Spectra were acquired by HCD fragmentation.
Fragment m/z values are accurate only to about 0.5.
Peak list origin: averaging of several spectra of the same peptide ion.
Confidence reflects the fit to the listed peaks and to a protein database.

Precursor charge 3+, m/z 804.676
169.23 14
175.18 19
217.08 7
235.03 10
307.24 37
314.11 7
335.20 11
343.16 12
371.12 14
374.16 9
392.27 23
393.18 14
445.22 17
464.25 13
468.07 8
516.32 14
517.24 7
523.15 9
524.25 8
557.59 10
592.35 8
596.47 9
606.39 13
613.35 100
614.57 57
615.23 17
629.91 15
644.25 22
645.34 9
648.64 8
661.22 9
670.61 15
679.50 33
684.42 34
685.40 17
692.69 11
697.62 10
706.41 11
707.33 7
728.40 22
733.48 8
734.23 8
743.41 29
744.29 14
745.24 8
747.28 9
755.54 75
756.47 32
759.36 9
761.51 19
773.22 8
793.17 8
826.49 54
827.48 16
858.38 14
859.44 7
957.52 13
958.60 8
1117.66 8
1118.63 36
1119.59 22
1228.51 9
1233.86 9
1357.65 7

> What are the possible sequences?
VSRDADVDGS[Phospho]EDEMAAAPAAAAGR - 0.99

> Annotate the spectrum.
  175.18 y1
  307.24 y7++
  343.16 b3
  374.16 y4
  445.22 y5
  516.32 y6
  592.35 y13-H2O++
  606.39 b11++
  613.35 y7
  644.25 b6
  645.34 b6 isotope
  679.50 b13-H3PO4++
  684.42 y8
  685.40 y8 isotope
  728.40 b13++
  743.41 b7
  744.29 b7 isotope
  755.54 y9
  756.47 y9 isotope
  826.49 y10
  827.48 y10 isotope
  858.38 b8
  859.44 b8 isotope
  957.52 y11
  958.60 y11 isotope
  1228.51 b12-H3PO4
  1357.65 b13-H3PO4

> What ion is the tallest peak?
The peak at m/z 613.35 is the ion y7, which here means the last 7 residues (PAAAAGR), charge 1+.

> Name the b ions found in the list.
b3, b6, b7, b8, b11 and b13.

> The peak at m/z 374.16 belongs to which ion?
At m/z 374.16 the ion is y4, which denotes the last 4 residues (AAGR), charge 1+.

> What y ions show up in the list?
y1, y4, y5, y6, y7, y8, y9, y10 and y11.